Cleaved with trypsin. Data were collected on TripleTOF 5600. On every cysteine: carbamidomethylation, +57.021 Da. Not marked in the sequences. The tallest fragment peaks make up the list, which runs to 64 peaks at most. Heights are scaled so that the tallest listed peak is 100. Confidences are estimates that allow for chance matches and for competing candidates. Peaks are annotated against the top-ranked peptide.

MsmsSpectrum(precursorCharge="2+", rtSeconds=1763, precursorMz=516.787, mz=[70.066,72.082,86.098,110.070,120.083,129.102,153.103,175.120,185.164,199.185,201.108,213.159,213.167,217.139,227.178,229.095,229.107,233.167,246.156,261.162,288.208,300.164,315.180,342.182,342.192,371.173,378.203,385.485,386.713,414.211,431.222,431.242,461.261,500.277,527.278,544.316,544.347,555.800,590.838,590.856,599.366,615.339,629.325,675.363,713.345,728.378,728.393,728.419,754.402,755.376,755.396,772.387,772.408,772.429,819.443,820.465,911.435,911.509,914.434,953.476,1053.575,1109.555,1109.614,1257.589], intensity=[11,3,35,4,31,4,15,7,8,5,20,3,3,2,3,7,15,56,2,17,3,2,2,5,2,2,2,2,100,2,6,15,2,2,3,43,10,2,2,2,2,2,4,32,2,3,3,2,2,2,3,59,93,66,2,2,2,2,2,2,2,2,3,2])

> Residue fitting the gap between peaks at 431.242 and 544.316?
A residue mass of 113.084, that of leucine or isoleucine (L/I), matches the observed gap of 113.074.

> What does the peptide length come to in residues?
Length: 9 residues.

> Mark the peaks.
70.066 [Imm-P]; 86.098 [Imm-L/I]; 120.083 [Imm-F]; 175.120 [y1]; 233.167 [a2]; 246.156 [y2]; 261.162 [b2]; 300.164 [y3-NH3]; 378.203 [y7-NH3++]; 386.713 [y7++]; 414.211 [y4-NH3]; 431.242 [y4]; 544.316 [y5]; 675.363 [y6]; 755.396 [y7-NH3]; 772.408 [y7]

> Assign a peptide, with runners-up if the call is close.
{"FIPMLNAAR": "almost certain, 99%"}

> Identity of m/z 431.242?
At m/z 431.242: y4, corresponding to the last 4 residues (NAAR), charge 1+.

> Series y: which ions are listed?
y1, y2, y4, y5, y6 and y7.